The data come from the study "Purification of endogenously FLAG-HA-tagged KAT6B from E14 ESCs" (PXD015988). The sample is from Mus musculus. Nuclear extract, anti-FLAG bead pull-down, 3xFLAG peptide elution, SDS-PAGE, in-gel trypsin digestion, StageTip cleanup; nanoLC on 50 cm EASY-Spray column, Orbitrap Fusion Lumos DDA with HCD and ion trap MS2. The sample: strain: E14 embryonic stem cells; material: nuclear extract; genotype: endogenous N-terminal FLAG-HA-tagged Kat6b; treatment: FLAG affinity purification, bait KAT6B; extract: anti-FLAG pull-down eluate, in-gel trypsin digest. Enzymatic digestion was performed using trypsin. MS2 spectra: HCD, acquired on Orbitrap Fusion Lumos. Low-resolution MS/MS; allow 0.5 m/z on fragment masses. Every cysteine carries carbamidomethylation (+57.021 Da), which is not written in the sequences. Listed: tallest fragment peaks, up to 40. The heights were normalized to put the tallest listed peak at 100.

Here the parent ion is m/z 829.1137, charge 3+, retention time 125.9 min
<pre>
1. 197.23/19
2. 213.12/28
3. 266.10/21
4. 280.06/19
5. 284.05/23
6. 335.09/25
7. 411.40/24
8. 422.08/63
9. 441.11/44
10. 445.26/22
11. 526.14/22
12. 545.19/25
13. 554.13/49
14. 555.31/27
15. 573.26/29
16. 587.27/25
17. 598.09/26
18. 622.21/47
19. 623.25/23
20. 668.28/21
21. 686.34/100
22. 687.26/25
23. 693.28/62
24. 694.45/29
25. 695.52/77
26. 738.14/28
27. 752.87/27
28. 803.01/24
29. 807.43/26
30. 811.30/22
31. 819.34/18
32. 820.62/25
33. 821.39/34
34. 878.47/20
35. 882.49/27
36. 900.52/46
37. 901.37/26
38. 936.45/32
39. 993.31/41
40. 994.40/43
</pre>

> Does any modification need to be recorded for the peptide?
No.

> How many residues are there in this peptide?
Number of residues: 23.

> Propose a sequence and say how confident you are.
VLMTQIPLSLPVSLGDQASISCR
Reliability: confident

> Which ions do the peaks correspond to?
b2 213.12, y2 335.09, y7 2+ 411.40, y3 422.08, b4 445.26, b5 573.26, y5 622.21, y5 13C 623.25, b6-H2O 668.28, b6 686.34, b6 13C 687.26, y6 693.28, y6 13C 694.45, y13 2+ 695.52, b14-H2O 2+ 738.14, y7 821.39, b8-H2O 878.47, y17 2+ 900.52, y8 936.45, y9 993.31

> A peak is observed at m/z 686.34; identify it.
The ion at m/z 686.34 is b6, corresponding to the first 6 residues (VLMTQI), charge 1+.

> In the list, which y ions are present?
y2, y3, y5, y6, y7, y8, y9, y13 and y17.